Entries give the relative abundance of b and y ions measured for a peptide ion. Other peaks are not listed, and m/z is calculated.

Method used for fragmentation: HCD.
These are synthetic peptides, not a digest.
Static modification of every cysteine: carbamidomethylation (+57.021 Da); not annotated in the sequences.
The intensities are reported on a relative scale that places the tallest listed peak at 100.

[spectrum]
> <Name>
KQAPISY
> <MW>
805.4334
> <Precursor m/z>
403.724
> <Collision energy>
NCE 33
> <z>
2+
Peak;m/z;I(rel);ion
1;182.081;100;y1
2;257.161;4;b2
3;269.113;52;y2
4;328.198;16;b3
5;425.251;4;b4
6;479.250;3;y4
7;538.335;4;b5
8;550.287;1;y5
9;625.367;3;b6

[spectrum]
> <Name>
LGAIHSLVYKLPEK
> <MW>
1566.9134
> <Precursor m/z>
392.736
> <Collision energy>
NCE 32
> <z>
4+
Peak;m/z;I(rel);ion
1;147.113;23;y1
2;171.113;6;b2
3;187.108;5;y3++
4;242.150;4;b3
5;243.650;2;y4++
6;246.650;1;b5++
7;290.166;3;b6++
8;307.697;3;y5++
9;373.208;100;y3
10;389.229;5;y6++
11;405.236;11;y10+++
12;438.763;3;y7++
13;442.931;4;y11+++
14;466.610;2;y12+++
15;485.617;6;y13+++
16;486.292;35;y4
17;492.293;2;b5
18;538.821;4;y9++
19;541.821;5;b10++
20;579.325;21;b6
21;607.351;14;y10++
22;614.387;13;y5
23;663.893;1;y11++
24;692.409;3;b7
25;777.451;14;y6
26;791.477;3;b8
27;876.519;4;y7
28;989.603;2;y8
29;1076.635;4;y9

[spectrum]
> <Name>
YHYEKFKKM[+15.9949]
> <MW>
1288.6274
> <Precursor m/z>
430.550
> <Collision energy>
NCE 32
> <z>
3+
Peak;m/z;I(rel);ion
1;166.053;27;y1
2;285.159;14;y4++
3;294.148;20;y2
4;301.130;100;b2
5;422.243;28;y3
6;464.193;24;b3
7;495.260;59;y7++
8;563.789;68;y8++
9;569.312;28;y4
10;593.235;11;b4
11;697.407;11;y5
12;826.449;16;y6
13;989.512;9;y7

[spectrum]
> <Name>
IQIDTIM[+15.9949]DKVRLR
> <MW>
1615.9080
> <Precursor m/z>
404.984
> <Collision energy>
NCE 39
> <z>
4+
Peak;m/z;I(rel);ion
1;175.119;30;y1
2;242.150;23;b2
3;272.190;5;y4++
4;288.203;8;y2
5;336.237;100;y5++
6;349.543;2;y8+++
7;355.234;2;b3
8;383.225;2;y9+++
9;393.751;21;y6++
10;444.304;3;y3
11;459.262;2;y11+++
12;467.269;20;y7++
13;523.811;7;y8++
14;574.334;5;y9++
15;631.848;7;y10++
16;671.468;4;y5
17;786.494;2;y6

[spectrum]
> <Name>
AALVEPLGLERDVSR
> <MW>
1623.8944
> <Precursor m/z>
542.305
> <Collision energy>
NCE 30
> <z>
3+
Peak;m/z;I(rel);ion
1;143.081;10;b2
2;175.119;2;y1
3;256.166;20;b3
4;355.234;3;b4
5;361.219;8;y3
6;466.251;4;y8++
7;522.793;2;y9++
8;571.320;87;y10++
9;635.841;92;y11++
10;685.375;100;y12++
11;741.917;40;y13++
12;777.436;4;y14++